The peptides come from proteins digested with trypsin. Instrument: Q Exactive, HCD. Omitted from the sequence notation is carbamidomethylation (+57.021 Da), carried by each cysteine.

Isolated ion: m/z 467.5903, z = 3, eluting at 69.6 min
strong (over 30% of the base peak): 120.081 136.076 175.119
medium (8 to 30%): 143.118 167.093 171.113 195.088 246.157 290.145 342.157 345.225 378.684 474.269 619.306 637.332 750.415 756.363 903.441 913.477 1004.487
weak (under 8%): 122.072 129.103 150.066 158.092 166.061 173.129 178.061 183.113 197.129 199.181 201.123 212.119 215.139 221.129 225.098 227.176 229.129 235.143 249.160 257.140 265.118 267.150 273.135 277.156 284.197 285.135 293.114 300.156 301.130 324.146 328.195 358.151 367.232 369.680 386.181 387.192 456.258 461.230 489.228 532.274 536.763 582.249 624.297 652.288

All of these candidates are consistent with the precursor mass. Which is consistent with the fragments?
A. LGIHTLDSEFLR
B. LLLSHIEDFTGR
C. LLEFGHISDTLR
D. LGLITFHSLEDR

Candidate D. For the b and y ions, the match counts are 4 for A, 2 for B, 2 for C and 10 for D.

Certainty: secure
Explained peaks: 120.081: imm F; 143.118: a2; 158.092: y1-17; 171.113: b2; 173.129: SL-28 internal; 175.119: y1; 183.113: SL-18 internal; 197.129: IT-18 internal; 199.181: LI-28 internal; 201.123: SL internal; 215.139: IT internal; 225.098: HS internal; 227.176: LI internal; 257.140: FH-28 internal; 284.197: b3; 285.135: FH internal; 290.145: y2; 369.680: y6-18(2+); 378.684: y6(2+); 386.181: TFH internal; 532.274: y4; 619.306: y5; 756.363: y6; 903.441: y7; 1004.487: y8